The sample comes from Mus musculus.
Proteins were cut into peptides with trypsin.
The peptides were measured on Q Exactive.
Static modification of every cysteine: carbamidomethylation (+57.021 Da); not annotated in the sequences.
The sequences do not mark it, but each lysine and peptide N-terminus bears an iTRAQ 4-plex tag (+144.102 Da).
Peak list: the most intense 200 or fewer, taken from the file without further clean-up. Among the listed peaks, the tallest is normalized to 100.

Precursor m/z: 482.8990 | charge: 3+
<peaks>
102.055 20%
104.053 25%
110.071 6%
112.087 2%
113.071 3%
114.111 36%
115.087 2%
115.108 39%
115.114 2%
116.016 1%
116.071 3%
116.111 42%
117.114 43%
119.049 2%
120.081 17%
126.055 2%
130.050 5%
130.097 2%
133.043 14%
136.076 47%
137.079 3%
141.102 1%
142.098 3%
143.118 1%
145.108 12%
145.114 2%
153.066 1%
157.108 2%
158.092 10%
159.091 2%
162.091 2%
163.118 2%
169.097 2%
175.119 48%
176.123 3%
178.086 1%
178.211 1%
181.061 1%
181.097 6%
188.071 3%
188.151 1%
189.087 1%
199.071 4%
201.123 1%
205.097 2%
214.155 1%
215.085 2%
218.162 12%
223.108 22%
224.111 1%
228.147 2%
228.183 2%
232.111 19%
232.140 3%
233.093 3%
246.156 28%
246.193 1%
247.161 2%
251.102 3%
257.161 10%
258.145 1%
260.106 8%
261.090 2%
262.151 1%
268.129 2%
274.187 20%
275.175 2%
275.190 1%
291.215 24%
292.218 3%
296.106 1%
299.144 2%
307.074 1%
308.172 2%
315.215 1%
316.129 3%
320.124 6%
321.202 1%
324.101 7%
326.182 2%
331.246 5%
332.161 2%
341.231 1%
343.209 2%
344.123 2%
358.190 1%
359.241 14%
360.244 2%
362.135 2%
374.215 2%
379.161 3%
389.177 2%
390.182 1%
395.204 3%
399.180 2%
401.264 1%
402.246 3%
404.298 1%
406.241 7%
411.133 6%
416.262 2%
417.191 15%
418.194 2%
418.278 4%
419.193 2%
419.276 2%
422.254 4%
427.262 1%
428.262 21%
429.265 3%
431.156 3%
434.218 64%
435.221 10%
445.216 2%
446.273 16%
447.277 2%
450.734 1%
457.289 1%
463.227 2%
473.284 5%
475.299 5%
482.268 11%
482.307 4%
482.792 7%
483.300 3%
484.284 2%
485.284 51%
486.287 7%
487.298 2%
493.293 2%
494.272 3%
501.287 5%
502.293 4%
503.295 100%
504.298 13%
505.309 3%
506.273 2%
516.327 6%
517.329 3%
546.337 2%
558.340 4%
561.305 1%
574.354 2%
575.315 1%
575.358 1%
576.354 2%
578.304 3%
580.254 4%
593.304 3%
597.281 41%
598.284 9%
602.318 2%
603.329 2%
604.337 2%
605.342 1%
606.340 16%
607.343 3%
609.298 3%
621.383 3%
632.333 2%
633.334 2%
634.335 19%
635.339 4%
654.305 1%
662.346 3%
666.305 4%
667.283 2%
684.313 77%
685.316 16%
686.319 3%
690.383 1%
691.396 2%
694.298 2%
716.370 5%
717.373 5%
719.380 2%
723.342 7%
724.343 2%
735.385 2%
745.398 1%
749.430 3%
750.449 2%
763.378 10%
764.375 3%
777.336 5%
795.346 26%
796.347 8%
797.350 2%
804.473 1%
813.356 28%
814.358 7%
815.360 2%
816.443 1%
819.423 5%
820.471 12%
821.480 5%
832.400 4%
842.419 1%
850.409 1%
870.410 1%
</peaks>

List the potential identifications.
TLSGMESYCVR (almost certain)

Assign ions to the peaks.
* 102.055 = Imm-E
* 104.053 = Imm-M
* 112.087 = Imm-R-NH3
* 114.111 = reporter ion
* 115.108 = reporter ion
* 115.114 = reporter ion
* 116.111 = reporter ion
* 117.114 = reporter ion
* 133.043 = Imm-C(cam)
* 136.076 = Imm-Y
* 137.079 = Imm-Y iso1
* 145.108 = intact tag
* 157.108 = y1-H2O
* 158.092 = y1-NH3
* 175.119 = y1
* 176.123 = y1 iso1
* 201.123 = internal-LS
* 218.162 = a1
* 223.108 = internal-SY-CO
* 224.111 = internal-SY-CO iso1
* 232.111 = internal-CV-CO
* 233.093 = internal-ME-CO
* 246.156 = b1
* 247.161 = b1 iso1
* 251.102 = internal-SY
* 257.161 = y2-NH3
* 258.145 = internal-LSG
* 260.106 = internal-CV
* 261.090 = internal-ME
* 274.187 = y2
* 275.190 = y2 iso1
* 296.106 = internal-YC-CO
* 299.144 = y4^2+
* 324.101 = internal-YC
* 331.246 = a2
* 341.231 = b2-H2O
* 359.241 = b2
* 360.244 = b2 iso1
* 411.133 = internal-SYC
* 417.191 = y3-NH3
* 418.194 = y3-NH3 iso1
* 418.278 = a3
* 428.262 = b3-H2O
* 429.265 = b3-H2O iso1
* 434.218 = y3
* 435.221 = y3 iso1
* 446.273 = b3
* 447.277 = b3 iso1
* 475.299 = a4
* 485.284 = b4-H2O
* 486.287 = b4-H2O iso1
* 503.295 = b4
* 504.298 = b4 iso1
* 580.254 = y4-NH3
* 597.281 = y4
* 598.284 = y4 iso1
* 606.340 = a5
* 607.343 = a5 iso1
* 634.335 = b5
* 635.339 = b5 iso1
* 666.305 = y5-H2O
* 667.283 = y5-NH3
* 684.313 = y5
* 685.316 = y5 iso1
* 686.319 = y5 iso2
* 735.385 = a6
* 763.378 = b6
* 764.375 = b6 iso1
* 795.346 = y6-H2O
* 796.347 = y6-H2O iso1
* 797.350 = y6-H2O iso2
* 813.356 = y6
* 814.358 = y6 iso1
* 815.360 = y6 iso2
* 832.400 = b7-H2O
* 850.409 = b7

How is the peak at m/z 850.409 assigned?
The peak at m/z 850.409 is b7: the first 7 residues (TLSGMES), charge 1+.

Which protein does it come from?
T-complex protein 1 subunit delta (Cct4, P80315), residues 442 to 452.